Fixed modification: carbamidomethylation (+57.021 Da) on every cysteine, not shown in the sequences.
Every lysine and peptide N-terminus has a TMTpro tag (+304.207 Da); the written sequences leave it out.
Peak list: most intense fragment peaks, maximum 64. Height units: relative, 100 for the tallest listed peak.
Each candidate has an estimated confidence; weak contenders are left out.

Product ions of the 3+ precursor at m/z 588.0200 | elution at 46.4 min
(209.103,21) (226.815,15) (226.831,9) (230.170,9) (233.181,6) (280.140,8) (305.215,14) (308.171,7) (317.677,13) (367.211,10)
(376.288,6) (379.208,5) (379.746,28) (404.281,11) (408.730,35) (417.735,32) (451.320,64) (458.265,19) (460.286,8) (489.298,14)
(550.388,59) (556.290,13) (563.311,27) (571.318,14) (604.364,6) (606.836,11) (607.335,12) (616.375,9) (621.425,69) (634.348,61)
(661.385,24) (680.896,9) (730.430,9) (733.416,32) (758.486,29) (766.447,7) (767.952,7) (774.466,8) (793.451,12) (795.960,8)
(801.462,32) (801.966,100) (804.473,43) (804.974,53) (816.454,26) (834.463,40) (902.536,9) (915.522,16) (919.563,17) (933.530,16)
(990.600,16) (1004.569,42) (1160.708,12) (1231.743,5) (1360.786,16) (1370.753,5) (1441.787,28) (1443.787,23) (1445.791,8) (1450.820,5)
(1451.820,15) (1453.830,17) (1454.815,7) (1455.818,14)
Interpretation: GSNAVTVAHAVK - 0.99
Mods: only the fixed ones | Share of listed intensity explained: 45% | Bonds covered: 9 of 11 | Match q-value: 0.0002 | Source protein: Acriflavin resistance protein (acrF, Q6MPG6) | Residues: 293-304 | Organism: Bdellovibrio bacteriovorus
Peak assignments:
y1: 451.320
y2: 550.388
y3: 621.425
y4: 758.486
y4^2: 379.746
b3: 563.311
b4: 634.348
b5: 733.416
b6: 834.463
b7: 933.530
b8: 1004.569
b9^2: 571.318
b10^2: 606.836
b6-H2O: 816.454
b7-H2O: 915.522
int(AH): 209.103
int(AHA): 280.140
int(VAH): 308.171
int(VAHA): 379.208
whole tag: 305.215
b10^2 M+1: 607.335

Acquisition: Derived from Bdellovibrio bacteriovorus HD100. Sample details: strain: HD100 and K-12 MG1655; material: cell pellet; genotype: wild type; medium: Ca/HEPES buffer. The proteins underwent trypsin digestion. Instrument: Orbitrap Fusion Lumos.